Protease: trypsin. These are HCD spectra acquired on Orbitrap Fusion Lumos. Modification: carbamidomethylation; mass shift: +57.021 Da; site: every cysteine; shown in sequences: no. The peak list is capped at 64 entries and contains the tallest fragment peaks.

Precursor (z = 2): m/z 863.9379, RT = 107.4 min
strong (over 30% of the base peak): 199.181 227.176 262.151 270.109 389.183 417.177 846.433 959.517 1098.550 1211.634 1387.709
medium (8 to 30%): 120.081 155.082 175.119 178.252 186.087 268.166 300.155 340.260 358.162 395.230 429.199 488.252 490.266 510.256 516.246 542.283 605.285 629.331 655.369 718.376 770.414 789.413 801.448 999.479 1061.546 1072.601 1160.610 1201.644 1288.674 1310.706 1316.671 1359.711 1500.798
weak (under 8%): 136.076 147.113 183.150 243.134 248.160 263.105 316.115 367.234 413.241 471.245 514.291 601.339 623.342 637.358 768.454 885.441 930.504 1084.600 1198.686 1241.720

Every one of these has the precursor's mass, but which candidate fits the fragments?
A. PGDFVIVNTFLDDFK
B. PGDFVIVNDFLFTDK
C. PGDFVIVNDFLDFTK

PGDFVIVNDFLDFTK, option C.

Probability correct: 99%
Fragment assignments: 270.109 = b3, 417.177 = b4, 1211.634 = y10, 389.183 = a4, 1098.550 = y9, 516.246 = b5, 488.252 = a5, 999.479 = y8, 155.082 = b2, 395.230 = y3, 510.256 = y4, 120.081 = F immonium, 770.414 = y6, 1310.706 = y11, 629.331 = b6, 623.342 = y5, 147.113 = y1, 885.441 = y7, 601.339 = a6, 248.160 = y2